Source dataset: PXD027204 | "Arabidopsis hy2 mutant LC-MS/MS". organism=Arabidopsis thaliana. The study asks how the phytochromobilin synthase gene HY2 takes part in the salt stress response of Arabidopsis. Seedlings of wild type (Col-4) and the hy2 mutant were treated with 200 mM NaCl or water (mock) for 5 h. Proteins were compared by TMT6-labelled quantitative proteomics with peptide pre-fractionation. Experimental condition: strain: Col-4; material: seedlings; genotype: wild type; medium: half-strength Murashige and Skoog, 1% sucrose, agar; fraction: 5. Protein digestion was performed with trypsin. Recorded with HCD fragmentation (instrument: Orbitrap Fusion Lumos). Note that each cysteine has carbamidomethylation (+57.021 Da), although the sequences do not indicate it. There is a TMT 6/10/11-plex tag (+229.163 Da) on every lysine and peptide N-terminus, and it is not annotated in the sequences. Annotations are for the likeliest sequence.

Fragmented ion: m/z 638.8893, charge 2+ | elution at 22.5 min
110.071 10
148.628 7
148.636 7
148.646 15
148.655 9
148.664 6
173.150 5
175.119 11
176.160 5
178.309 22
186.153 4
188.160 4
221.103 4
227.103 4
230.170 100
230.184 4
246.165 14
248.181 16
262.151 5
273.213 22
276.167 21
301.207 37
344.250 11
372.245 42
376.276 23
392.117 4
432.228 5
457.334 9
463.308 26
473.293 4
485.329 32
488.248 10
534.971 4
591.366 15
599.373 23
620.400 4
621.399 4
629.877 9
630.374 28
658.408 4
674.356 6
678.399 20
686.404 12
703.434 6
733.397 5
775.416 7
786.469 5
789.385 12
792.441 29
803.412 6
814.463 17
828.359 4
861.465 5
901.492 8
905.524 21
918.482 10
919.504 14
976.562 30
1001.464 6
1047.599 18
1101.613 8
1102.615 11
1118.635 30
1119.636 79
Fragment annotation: 230.170 = intact tag | 273.213 = a1 | 301.207 = b1 | 344.250 = a2 | 372.245 = b2 | 376.276 = y1 | 457.334 = a3 | 463.308 = y2 | 485.329 = b3 | 591.366 = y3 | 599.373 = b4 | 629.877 = precursor-H2O++ | 630.374 = precursor-NH3++ | 658.408 = a5 | 678.399 = y4 | 686.404 = b5 | 775.416 = y5-NH3 | 786.469 = a6 | 792.441 = y5 | 814.463 = b6 | 901.492 = b7 | 905.524 = y6 | 976.562 = y7
Best candidate: AALNSQSK
P(correct): 0.99
PTMs: only the fixed ones
Chemical formula: C49[13C]8H99N13[15N]2O17
Share of listed intensity explained: 55%
Bond coverage: 7 of 7
Precursor neutral mass: 1275.764 Da
Order not fixed by the main ion series: none